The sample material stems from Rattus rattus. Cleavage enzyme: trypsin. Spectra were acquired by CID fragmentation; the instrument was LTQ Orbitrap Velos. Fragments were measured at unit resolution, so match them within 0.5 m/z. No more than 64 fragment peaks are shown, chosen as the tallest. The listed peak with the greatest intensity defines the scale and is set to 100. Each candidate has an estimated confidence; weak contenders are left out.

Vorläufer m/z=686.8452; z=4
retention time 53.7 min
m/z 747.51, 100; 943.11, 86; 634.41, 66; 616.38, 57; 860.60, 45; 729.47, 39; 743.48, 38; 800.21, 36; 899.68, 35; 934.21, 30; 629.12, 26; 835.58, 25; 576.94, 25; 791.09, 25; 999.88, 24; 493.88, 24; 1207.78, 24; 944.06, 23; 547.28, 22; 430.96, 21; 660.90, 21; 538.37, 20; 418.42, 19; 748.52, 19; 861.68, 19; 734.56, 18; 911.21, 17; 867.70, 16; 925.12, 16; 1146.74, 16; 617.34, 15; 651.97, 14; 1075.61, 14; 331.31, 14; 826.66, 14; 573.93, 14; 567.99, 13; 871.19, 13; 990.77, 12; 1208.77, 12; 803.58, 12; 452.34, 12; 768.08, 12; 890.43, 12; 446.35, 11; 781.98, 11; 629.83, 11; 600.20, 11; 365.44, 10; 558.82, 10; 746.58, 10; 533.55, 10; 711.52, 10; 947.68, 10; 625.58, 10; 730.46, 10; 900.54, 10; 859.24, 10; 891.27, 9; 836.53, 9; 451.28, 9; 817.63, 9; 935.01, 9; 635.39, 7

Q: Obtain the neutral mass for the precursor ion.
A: A neutral mass of 2743.352 Da follows from (m/z − 1.00728) × 4.

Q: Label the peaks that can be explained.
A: 331.31 y2, 446.35 y3, 576.94 y9++, 743.48 y12++, 800.21 y13++, 835.58 y14++, 871.19 y15++, 899.68 y16++, 943.11 y17++, 418.42 b1, 634.41 b3, 747.51 b4, 860.60 b5, 947.68 b6, 1075.61 b8, 1146.74 b9, 1207.78 b20++, 616.38 b3-H2O, 729.47 b4-H2O, 617.34 b3-H2O 13C, 635.39 b3 13C, 730.46 b4-H2O 13C, 748.52 b4 13C, 861.68 b5 13C

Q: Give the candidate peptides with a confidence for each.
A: (itraq8)-LESIISGAALM(ox)ADSSC(cam)TRDDRR
ID confidence: 99%
Lower-ranked matches: -

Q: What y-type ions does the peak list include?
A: y2, y3, y9, y12, y13, y14, y15, y16 and y17.

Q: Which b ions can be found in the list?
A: b1, b3, b4, b5, b6, b8, b9 and b20.

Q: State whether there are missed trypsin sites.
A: Cleavage was missed after R18 and R21, for a total of 2.

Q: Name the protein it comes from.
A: Catenin alpha-2 (Ctnna2, A0ABK0LFY4, Rattus norvegicus), residues 320 to 341; the same sequence is also encoded elsewhere (other genes: 2).